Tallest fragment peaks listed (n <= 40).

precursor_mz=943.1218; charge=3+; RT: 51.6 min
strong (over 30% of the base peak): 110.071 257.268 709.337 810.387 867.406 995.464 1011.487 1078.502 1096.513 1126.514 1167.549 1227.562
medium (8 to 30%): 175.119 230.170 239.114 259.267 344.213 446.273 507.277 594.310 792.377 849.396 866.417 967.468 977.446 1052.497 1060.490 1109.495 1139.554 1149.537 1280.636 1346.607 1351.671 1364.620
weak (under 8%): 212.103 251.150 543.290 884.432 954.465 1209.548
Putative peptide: (+229.16)-NYSDTGQTAIAIHTNGGSSYNLGTR
Conf.: 0.90
Modified residues: a TMT 6/10/11-plex tag on the N-terminus; Chemical formula: C116[13C]4H188N35[15N]O43; Monoisotopic mass: 2826.3736 Da; Precursor mass error: -10.6 ppm; Source protein: Extracellular metalloprotease (mpr, P39790); Neutral mass: 2826.344 Da; Residues the ladder does not order: I12-N15, G17-N21, L22-T24
Assigned peaks: 110.071: immonium H; 175.119: y1; 230.170: whole tag; 239.114: internal HT; 251.150: internal IH; 344.213: b1; 446.273: y4; 507.277: b2; 543.290: y5-NH3; 594.310: b3; 709.337: b4; 792.377: b5-H2O; 810.387: b5; 849.396: b6-H2O; 867.406: b6; 954.465: y9; 967.468: a7; 977.446: b7-H2O; 995.464: b7; 1011.487: y10; 1078.502: b8-H2O; 1096.513: b8; 1139.554: a9; 1149.537: b9-H2O; 1167.549: b9; 1209.548: y12-NH3; 1280.636: b10; 1346.607: y13-NH3; 1351.671: b11

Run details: This sample is of Bacillus subtilis PY79 origin. Sample details: strain: PY79; material: mature spores; extract: high pH reversed-phase peptide fraction; fraction: 2. The protein sample was treated with trypsin for digestion. The mass spectrometer used for acquisition was Orbitrap Fusion.